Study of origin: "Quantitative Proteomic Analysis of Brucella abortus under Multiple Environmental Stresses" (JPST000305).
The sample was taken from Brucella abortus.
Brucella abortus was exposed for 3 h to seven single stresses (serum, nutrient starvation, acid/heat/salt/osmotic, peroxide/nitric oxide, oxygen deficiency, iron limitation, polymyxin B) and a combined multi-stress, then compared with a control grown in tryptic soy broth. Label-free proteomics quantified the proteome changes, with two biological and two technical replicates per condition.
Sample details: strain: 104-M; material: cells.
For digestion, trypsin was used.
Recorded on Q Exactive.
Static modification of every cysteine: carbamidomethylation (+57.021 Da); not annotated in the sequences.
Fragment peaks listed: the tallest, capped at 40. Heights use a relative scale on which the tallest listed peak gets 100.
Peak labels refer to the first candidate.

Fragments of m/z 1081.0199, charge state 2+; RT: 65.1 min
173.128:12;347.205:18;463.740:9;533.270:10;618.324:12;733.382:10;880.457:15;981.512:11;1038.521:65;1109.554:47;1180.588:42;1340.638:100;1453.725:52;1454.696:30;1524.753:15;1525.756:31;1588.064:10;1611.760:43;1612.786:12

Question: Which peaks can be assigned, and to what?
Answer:
ion	m/z
y3 +TAR	347.21
y5 +AD	533.27
y7 +SL	733.38
y8 +F	880.46
y9 +T	981.51
y10 +G	1038.52
y11 +A	1109.55
y12 +A	1180.59
y13 +C	1340.64
y14 +L	1453.73
y15 +A	1524.75
y16 +S	1611.76
a2	173.13

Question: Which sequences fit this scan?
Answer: SLGEYSALCAAGTFSLADTAR (0.99)

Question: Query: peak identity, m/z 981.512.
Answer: m/z 981.512 corresponds to y9, i.e. the last 9 residues (TFSLADTAR), charge 1+.

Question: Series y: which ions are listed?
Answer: y3, y5, y7, y8, y9, y10, y11, y12, y13, y14, y15 and y16.

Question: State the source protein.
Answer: Malonyl CoA-acyl carrier protein transacylase (fabD, Q57ER0), residues 94 to 114.